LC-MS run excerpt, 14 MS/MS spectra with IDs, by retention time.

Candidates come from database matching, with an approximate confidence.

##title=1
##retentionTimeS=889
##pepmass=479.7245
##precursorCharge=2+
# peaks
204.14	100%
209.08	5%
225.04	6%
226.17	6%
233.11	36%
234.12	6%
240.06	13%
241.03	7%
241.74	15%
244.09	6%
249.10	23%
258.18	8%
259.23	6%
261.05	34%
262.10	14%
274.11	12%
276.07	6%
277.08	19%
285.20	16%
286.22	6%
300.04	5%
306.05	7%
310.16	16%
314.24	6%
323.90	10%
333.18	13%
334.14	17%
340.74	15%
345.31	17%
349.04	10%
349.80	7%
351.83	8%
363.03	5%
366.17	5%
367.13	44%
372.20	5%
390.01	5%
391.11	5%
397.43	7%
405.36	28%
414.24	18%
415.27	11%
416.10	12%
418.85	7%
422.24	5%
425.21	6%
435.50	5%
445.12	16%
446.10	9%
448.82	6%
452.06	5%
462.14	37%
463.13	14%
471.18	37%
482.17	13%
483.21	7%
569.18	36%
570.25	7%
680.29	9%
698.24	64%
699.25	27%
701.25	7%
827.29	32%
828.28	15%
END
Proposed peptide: MEESHAVR
P(correct): 99%
What each peak is: a2 (233.11), y4^2+ (241.74), b2 (261.05), y2 (274.11), y5^2+ (285.20), b3 (390.01), y7^2+ (414.24), precursor-H2O^2+ (471.18), y4 (482.17), y5 (569.18), y5 13C (570.25), y6-H2O (680.29), y6 (698.24), y6 13C (699.25), y7 (827.29), y7 13C (828.28)

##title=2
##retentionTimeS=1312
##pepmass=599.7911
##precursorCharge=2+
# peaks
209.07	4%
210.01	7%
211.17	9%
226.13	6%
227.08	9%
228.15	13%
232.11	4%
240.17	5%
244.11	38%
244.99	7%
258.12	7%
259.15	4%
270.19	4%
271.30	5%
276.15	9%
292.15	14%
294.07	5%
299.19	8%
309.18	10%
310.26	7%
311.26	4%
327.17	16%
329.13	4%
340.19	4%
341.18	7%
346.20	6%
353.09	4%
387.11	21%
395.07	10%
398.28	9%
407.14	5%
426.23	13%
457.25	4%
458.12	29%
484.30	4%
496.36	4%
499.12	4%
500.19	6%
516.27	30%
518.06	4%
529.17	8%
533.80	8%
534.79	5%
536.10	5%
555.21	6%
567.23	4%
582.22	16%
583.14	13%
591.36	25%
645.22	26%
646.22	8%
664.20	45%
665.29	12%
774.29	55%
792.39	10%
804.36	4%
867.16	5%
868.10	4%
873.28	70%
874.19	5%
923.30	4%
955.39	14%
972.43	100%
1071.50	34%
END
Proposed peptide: DQYKPGDTFK
P(correct): 99%
What each peak is: b2-H2O (226.13), b2-NH3 (227.08), b2 (244.11), y2-H2O (276.15), y2 (294.07), y3 (395.07), b3 (407.14), b4-NH3 (518.06), y5 (567.23), y6 (664.20), y6 13C (665.29), y7 (792.39), b7 (804.36), y8 (955.39)

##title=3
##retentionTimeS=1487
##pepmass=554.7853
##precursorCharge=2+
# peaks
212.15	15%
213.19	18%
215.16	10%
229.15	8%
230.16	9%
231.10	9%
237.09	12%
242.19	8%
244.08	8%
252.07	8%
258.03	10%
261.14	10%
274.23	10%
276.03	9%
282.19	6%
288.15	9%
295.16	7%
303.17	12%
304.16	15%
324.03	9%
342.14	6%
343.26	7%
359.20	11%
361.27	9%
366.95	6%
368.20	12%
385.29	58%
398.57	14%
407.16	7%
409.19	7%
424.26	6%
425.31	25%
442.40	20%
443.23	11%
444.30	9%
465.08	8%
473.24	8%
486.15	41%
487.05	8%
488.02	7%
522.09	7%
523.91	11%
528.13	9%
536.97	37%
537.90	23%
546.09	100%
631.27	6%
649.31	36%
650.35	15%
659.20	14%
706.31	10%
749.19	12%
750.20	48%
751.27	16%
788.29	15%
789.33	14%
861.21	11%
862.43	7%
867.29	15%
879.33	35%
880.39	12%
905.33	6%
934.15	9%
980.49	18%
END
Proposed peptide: QTETYTPIR
P(correct): 99%
What each peak is: b2-H2O (212.15), b2 (230.16), y2 (288.15), b3-NH3 (342.14), b3 (359.20), y3-NH3 (368.20), y3 (385.29), y4 (486.15), y4 13C (487.05), precursor-H2O^2+ (546.09), y5-H2O (631.27), y5 (649.31), y5 13C (650.35), b6-H2O (706.31), y6 (750.20), y6 13C (751.27), y7 (879.33), y7 13C (880.39), y8 (980.49)

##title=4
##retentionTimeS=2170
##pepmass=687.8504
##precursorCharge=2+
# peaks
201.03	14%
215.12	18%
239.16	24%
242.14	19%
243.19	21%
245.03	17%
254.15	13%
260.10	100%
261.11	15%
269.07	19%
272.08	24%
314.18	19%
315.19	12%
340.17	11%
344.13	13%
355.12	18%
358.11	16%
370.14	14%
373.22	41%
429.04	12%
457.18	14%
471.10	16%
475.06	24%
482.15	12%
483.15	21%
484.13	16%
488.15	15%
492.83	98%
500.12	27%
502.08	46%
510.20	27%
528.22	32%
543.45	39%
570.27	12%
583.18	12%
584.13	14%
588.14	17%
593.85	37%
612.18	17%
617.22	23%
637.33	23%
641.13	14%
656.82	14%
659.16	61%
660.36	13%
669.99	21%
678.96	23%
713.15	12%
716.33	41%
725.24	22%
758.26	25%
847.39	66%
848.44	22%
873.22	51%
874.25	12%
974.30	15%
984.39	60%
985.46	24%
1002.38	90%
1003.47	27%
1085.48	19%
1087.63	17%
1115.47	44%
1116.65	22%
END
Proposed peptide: TSTTHMVDEILK
P(correct): 99%
What each peak is: y2-H2O (242.14), y2 (260.10), b3-H2O (272.08), y3-H2O (355.12), y3 (373.22), y8^2+ (492.83), a5 (500.12), y4 or b9^2+ (502.08), b5-H2O (510.20), b5 (528.22), y9^2+ (543.45), y10^2+ (593.85), y5 (617.22), y11^2+ (637.33), b6-H2O (641.13), b6 (659.16), precursor-H2O^2+ (678.96), y6 (716.33), b7 (758.26), y7 (847.39), y7 13C (848.44), b8 (873.22), b8 13C (874.25), a9 (974.30), y8 (984.39), y8 13C (985.46), b9 (1002.38), b9 13C (1003.47), y9 (1085.48), b10 (1115.47), b10 13C (1116.65)

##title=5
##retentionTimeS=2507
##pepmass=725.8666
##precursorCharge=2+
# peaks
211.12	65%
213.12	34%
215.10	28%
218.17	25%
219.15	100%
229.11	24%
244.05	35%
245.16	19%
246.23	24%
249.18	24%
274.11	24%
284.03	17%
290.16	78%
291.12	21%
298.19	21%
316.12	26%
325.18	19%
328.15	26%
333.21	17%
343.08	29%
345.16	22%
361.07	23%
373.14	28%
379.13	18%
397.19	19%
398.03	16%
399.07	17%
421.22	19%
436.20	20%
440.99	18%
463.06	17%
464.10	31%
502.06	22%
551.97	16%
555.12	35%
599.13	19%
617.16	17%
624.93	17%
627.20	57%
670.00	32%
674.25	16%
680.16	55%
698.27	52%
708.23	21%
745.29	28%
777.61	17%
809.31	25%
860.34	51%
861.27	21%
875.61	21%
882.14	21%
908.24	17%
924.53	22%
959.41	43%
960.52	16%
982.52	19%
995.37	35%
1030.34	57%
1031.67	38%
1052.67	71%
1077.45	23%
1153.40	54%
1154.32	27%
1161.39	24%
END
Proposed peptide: AFAMAVDQEEIVK
P(correct): 99%
What each peak is: b2 (219.15), y2-NH3 (229.11), y2 (246.23), b3 (290.16), y6^2+ (373.14), b4 (421.22), a5 (464.10), y5 (617.16), y6 (745.29), y7 (860.34), y7 13C (861.27), y8 (959.41), y8 13C (960.52), y9 (1030.34), y10 (1161.39)

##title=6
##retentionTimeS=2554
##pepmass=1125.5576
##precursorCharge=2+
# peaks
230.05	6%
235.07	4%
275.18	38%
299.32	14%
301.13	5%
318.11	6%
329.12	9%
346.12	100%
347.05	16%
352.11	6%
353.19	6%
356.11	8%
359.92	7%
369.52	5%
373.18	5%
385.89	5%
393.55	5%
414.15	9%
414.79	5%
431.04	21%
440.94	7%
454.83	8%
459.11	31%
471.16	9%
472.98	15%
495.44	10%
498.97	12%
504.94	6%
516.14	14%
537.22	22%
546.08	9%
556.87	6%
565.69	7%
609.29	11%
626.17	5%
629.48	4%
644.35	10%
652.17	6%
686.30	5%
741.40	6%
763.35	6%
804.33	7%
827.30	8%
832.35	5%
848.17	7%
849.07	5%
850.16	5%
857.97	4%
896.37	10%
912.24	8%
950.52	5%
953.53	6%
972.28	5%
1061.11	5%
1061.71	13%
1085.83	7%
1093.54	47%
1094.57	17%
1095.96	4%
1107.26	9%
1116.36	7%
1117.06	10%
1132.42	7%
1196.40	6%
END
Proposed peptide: C(cam)NALGKPVITATQMLDSM(ox)QR
P(correct): 98%
What each peak is: b2 (275.18), a3 (318.11), b3-NH3 (329.12), b3 (346.12), a4 (431.04), b4 (459.11), b5 (516.14), y4 (537.22), b6-H2O (626.17), b6 (644.35), y5 (652.17), b7 (741.40), y7 (896.37), b9 (953.53), y10 (1196.40)

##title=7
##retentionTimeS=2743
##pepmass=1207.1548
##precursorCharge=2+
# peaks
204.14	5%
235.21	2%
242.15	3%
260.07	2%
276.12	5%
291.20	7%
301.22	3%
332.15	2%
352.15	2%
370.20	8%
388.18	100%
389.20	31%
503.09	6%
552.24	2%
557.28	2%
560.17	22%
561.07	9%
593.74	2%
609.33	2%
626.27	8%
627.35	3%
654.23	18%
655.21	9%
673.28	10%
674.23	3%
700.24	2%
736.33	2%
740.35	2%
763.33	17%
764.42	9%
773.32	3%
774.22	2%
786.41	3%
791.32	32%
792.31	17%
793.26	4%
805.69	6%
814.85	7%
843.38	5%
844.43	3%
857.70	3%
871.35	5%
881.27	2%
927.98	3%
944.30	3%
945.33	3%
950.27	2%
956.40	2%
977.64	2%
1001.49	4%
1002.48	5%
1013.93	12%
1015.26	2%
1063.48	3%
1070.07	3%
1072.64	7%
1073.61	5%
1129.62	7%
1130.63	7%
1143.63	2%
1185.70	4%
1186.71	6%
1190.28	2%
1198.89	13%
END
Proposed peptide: FQLAGHHPIALVGGATGLIGDPSGK
P(correct): 99%
What each peak is: y2 (204.14), b2 (276.12), y3 (291.20), y4-H2O (370.20), y4 (388.18), y5 (503.09), y6 (560.17), y6 13C (561.07), a6 (626.27), b6 (654.23), b6 13C (655.21), y7 (673.28), y7 13C (674.23), a7 or y17^2+ (763.33), b7-H2O (773.32), y8 (786.41), b7 (791.32), b7 13C (792.31), y9 (843.38), y9 13C (844.43), b8-NH3 (871.35), y10 (944.30), y21^2+ (977.64), b9 (1001.49), b21^2+ (1013.93), y13 (1129.62), b11 (1185.70)

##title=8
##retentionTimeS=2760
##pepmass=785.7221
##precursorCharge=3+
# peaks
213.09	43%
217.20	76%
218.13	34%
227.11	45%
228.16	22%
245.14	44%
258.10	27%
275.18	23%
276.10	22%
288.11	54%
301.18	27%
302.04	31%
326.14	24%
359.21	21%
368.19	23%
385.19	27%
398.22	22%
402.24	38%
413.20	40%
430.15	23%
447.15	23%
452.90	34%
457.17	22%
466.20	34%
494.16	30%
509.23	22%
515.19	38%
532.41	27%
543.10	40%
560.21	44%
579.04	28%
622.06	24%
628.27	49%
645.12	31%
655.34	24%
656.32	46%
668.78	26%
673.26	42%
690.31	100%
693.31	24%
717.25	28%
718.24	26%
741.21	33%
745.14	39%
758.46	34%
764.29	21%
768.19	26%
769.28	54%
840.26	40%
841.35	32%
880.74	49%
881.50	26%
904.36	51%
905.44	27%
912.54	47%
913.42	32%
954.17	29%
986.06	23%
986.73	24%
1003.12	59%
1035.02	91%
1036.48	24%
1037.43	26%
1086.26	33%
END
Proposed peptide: TGEPFGFMHYGVKPDIITM(ox)AK
P(correct): 90%
What each peak is: b3 (288.11), b4 (385.19), y8^2+ (452.90), y4 (466.20), b5 (532.41), y5 (579.04), y18^3+ (690.31), y13^2+ (745.14), y8 (904.36), y8 13C (905.44), y16^2+ (912.54), y17^2+ (986.06), y18^2+ (1035.02)

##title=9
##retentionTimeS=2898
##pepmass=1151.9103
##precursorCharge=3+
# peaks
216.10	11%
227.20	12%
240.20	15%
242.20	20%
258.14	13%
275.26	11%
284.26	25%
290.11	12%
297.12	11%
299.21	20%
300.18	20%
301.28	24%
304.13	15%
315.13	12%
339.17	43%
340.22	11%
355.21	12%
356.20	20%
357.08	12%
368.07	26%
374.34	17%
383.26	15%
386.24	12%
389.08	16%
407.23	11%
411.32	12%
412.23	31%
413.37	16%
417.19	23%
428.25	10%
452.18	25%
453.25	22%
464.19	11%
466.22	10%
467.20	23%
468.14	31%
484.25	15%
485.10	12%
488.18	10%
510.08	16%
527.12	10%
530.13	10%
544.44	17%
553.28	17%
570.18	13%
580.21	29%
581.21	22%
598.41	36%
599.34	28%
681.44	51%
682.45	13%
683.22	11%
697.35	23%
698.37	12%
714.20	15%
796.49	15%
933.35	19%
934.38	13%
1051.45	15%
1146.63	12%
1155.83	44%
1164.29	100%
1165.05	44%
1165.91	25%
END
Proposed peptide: LGIQSVIVFGIPEEKDDC(cam)GTQAYHDHGIVQK
P(correct): 90%
What each peak is: y2-NH3 (258.14), y2 (275.26), b3 (284.26), y3 (374.34), b4 (412.23), y5 (544.44), b6 (598.41), y6 (681.44), y6 13C (682.45), y7 (796.49), y20^2+ (1164.29)

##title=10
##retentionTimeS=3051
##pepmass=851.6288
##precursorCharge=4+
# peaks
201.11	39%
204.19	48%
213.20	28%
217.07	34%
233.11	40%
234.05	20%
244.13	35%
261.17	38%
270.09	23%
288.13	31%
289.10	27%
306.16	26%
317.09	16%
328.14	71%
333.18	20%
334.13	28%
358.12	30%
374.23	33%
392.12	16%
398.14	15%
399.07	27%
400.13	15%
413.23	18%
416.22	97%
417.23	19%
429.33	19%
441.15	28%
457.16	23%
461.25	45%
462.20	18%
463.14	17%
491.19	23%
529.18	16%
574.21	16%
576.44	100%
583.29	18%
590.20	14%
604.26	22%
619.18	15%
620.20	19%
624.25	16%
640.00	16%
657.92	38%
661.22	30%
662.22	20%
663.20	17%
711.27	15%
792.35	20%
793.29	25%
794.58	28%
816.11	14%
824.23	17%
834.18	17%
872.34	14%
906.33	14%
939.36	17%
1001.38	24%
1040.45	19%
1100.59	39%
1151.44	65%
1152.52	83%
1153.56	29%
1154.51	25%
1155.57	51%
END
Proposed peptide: NENVSNPMQHYDLSEAPYYPDDLQSYWK
P(correct): 90%
What each peak is: b2 (244.13), y2 (333.18), b3 (358.12), b4 (457.16), b10^2+ or y9^2+ (576.44), y4 (583.29), b11^2+ or y10^2+ (657.92), y5 (711.27), y6 (824.23), b16-H2O^2+ (906.33), y7 (939.36), y9 or b10 (1151.44)

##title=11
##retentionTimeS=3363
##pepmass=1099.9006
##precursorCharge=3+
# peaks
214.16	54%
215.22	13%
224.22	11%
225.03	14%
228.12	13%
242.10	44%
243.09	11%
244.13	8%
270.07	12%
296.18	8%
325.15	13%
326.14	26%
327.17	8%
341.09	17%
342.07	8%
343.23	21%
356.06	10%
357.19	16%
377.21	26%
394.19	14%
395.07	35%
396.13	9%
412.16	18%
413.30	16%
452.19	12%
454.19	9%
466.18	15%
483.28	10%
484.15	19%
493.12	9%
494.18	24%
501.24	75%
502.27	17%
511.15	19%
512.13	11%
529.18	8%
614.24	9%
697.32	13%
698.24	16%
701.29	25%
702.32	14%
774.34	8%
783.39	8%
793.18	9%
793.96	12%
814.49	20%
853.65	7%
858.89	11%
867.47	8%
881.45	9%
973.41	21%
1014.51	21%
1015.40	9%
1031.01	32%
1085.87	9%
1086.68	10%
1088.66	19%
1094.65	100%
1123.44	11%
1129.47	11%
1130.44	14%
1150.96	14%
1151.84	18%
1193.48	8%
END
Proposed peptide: QLTSVQGGLLIQDLDMHGFDDAEISIPTKR
P(correct): 90%
What each peak is: a2 (214.16), b2-NH3 (225.03), b2 (242.10), b3-H2O (325.15), b3-NH3 (326.14), b3 (343.23), b4-H2O (412.16), y4-H2O (483.28), y4 (501.24), y4 13C (502.27), b5 (529.18), y5 (614.24), b7-NH3 (697.32), y6 (701.29), y6 13C (702.32), y7 (814.49), y15^2+ (858.89), b9-NH3 (867.47), y17^2+ (973.41), y9 (1014.51), y9 13C (1015.40), y19^2+ (1094.65), y10 (1129.47), y20^2+ (1150.96)

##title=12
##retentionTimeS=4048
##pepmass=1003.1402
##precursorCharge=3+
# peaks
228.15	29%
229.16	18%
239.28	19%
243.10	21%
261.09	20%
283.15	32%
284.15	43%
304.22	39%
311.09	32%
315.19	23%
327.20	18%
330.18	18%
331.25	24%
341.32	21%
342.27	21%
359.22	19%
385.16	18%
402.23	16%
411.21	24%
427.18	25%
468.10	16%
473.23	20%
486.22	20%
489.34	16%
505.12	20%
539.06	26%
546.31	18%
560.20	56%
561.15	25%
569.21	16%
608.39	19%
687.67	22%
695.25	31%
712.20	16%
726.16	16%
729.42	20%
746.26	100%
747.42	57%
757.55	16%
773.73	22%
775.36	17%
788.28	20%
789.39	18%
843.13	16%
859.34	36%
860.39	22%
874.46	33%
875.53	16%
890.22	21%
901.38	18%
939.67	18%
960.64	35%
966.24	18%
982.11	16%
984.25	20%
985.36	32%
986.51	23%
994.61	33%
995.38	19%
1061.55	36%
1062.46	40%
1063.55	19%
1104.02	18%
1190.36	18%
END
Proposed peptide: YFLDTGSEAWNMFGPTETTIWSAVQR
P(correct): 90%
What each peak is: a2 (283.15), b2 (311.09), y3-NH3 (385.16), y3 (402.23), y4 (473.23), b4 (539.06), y5 (560.20), y5 13C (561.15), y6 (746.26), y6 13C (747.42), y7 (859.34), y7 13C (860.39), y8 (960.64), b9-H2O (966.24), b9 (984.25), y9 (1061.55), y10 (1190.36)

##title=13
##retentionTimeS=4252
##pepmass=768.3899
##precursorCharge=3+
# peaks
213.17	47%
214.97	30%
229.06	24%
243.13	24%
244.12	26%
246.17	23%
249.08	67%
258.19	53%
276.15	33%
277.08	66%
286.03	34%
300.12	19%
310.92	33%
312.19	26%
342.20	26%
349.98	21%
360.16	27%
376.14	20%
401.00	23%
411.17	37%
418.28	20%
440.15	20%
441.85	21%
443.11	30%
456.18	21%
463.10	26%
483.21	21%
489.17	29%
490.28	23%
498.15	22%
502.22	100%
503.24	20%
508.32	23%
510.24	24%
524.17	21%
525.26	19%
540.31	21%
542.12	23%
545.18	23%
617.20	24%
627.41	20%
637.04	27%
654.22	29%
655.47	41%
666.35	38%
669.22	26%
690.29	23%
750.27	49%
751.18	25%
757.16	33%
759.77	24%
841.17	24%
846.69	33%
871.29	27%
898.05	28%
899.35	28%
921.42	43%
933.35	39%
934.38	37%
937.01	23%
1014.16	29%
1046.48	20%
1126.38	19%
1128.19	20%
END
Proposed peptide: LYWVDILGSELHIFDPEEK
P(correct): 90%
What each peak is: a2 (249.08), y2 (276.15), b2 (277.08), b3 (463.10), y4 (502.22), y4 13C (503.24), b9^2+ (524.17), y5 (617.20), y13^2+ (757.16), y15^2+ (871.29), y16^2+ (921.42), y17^2+ (1014.16)

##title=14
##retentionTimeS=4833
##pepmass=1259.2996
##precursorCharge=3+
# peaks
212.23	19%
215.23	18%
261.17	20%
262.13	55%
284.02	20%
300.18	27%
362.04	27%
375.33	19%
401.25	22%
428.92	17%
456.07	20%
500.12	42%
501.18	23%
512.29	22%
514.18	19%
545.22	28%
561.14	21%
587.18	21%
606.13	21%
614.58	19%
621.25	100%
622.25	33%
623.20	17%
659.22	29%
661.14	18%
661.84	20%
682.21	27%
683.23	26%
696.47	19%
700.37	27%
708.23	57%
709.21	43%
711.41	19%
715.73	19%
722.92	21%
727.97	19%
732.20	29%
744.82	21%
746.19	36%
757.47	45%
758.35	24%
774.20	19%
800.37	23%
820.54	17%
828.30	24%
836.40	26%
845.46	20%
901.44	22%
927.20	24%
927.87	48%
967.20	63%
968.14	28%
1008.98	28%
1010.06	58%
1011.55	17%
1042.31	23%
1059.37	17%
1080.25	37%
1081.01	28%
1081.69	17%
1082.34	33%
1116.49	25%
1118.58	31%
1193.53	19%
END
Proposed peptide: TLIGDSLGATVSLMTALDYPNMFGNIIMQSPYVDK
P(correct): 90%
What each peak is: b2 (215.23), y2 (262.13), a3 (300.18), b5 (500.12), b6 (587.18), y5 (621.25), y5 13C (622.25), b7 (700.37), y6 (708.23), b8 (757.47), b8 13C (758.35), b9 (828.30), y7 (836.40), y8 (967.20), y8 13C (968.14), y17^2+ (1008.98), y9 (1080.25), y10 (1193.53)

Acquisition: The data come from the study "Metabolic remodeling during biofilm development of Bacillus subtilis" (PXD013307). The sample is from Bacillus subtilis subsp. subtilis NCIB 3610 = ATCC 6051 = DSM 10. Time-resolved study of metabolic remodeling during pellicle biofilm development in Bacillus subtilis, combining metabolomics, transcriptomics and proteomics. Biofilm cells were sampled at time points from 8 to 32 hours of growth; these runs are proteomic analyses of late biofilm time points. Sample details: strain: NCIB 3610; material: pellicle biofilm cells; time: 32 h. Proteins were subjected to digestion with trypsin. Fragmentation used: HCD. The fragment scans are low resolution (about ±0.5 m/z).